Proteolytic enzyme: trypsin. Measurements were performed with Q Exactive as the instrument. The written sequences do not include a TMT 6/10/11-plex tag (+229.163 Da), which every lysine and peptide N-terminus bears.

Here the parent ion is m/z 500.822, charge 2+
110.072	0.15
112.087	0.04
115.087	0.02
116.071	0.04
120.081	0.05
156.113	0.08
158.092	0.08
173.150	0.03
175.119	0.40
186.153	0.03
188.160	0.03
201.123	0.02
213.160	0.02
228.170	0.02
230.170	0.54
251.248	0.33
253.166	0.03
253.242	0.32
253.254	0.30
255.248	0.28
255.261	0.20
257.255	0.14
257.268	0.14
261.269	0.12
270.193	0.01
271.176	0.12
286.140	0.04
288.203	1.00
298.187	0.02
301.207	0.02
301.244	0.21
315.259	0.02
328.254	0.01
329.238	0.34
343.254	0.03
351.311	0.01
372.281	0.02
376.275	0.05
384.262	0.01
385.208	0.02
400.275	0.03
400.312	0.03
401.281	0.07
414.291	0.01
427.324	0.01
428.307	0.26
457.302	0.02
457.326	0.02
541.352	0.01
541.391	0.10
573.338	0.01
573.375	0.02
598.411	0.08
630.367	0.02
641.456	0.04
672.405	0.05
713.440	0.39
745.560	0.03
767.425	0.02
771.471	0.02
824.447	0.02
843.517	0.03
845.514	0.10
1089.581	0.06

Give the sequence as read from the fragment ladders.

Precursor at m/z 500.822 and 2+, hence neutral mass 999.629 Da.

The y ladder begins at 19.018 (water plus a proton) and is read from the C-terminus:
y1 175.119: +156.101 = R
y2 288.203: +113.084 = L/I
y(n) 573.338: +285.135 = maybe E + R, or V + W; order not shown
y(n) 672.405: +99.067 = V
What remains between the final y ion and the whole peptide (MH+)? 328.23 = V with the terminal +229.16

Here is the b series, read from the N-terminus and starting from a proton (1.007):
b1 329.238: +328.231 = V with the terminal +229.16
b2 428.307: +99.069 = V
b3 541.391: +113.084 = L/I
b4 598.411: +57.020 = G
b5 713.440: +115.029 = D
What is left from the last b ion to MH+ less water: 269.19 = maybe L/I + R; order not shown

For the matched peptide, VVLGDIR, the calculated mass is 999.628 Da. The mass differences alone cannot distinguish L from I.

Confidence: 99%
Peak assignments:
y1 +R	175.119
y2 +I	288.203
y5 +LGD	573.338
y6 +V	672.405
b1 +V	329.238
b2 +V	428.307
b3 +L	541.391
b4 +G	598.411
b5 +D	713.440
y1-NH3	158.092
y2-H2O	270.193
y2-NH3	271.176
a1	301.244
a2	400.312
internal VL	213.160
internal LGD	286.140
internal VLGD	385.208
Imm-R-NH3	112.087
whole tag	230.170